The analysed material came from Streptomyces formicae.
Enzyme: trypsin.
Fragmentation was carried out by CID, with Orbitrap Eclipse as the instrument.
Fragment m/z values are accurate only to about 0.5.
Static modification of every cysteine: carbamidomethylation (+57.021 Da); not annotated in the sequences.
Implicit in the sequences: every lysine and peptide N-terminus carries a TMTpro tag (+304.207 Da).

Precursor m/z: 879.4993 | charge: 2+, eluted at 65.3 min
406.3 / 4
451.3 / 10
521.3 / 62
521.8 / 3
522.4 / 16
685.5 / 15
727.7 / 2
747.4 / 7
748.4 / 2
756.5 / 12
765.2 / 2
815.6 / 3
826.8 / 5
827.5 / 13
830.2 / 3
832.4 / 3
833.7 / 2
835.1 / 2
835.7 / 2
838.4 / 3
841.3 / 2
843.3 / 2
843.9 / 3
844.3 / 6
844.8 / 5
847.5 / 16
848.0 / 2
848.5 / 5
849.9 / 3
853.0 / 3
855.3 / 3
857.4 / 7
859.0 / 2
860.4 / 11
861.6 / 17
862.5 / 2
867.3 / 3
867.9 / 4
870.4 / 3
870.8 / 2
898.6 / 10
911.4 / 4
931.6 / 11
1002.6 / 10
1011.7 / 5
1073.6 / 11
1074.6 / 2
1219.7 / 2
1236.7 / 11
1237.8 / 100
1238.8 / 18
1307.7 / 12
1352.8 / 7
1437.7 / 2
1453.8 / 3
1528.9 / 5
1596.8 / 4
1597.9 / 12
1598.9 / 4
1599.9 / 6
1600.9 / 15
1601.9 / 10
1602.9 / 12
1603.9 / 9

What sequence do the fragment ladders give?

At charge 2+, a precursor m/z of 879.4993 gives a neutral mass of 1756.984 Da.

y series, C-terminal end first, starting from the mass of water plus a proton (19.018):
y1 451.3: +432.3 = K(+304.21)
y2 522.4: +71.1 = A
y3 685.5: +163.1 = Y
y4 756.5: +71.0 = A
y5 827.5: +71.0 = A
y6 898.6: +71.1 = A
y7 1011.7: +113.1 = L/I
y9 1237.8: +226.1 = maybe E + P, or L/I + L/I; order not shown
y10 1352.8: +115.0 = D
MH+ minus the last y ion: 405.2 = T with the terminal +304.21

b ladder (N-terminus first), start = proton (1.007):
b1 406.3: +405.3 = T with the terminal +304.21
b2 521.3: +115.0 = D
b4 747.4: +226.1 = maybe E + P, or L/I + L/I; order not shown
b5 860.4: +113.0 = L/I
b6 931.6: +71.2 = A
b7 1002.6: +71.0 = A
b8 1073.6: +71.0 = A
b9 1236.7: +163.1 = Y
b10 1307.7: +71.0 = A
Last b ion to MH+ minus water: 432.3 = K(+304.21)

What the steps support is TD(226.1 Da)LAAAYAK; they leave the rest open. I and L are not distinguished.

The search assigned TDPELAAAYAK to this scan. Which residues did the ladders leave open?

PE weighs 226.095, for the gap of 226.1.
The whole peptide comes to 1756.986 Da, against 1756.984 measured.

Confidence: very strong
Matched peaks: b(1) at 406.3, y(1) at 451.3, b(2) at 521.3, y(2) at 522.4, y(3) at 685.5, b(4) at 747.4, b(4) isotope at 748.4, y(4) at 756.5, y(5) at 827.5, b(5) at 860.4, y(6) at 898.6, b(6) at 931.6, b(7) at 1002.6, y(7) at 1011.7, b(8) at 1073.6, b(8) isotope at 1074.6, b(9) at 1236.7, y(9) at 1237.8, y(9) isotope at 1238.8, b(10) at 1307.7, y(10) at 1352.8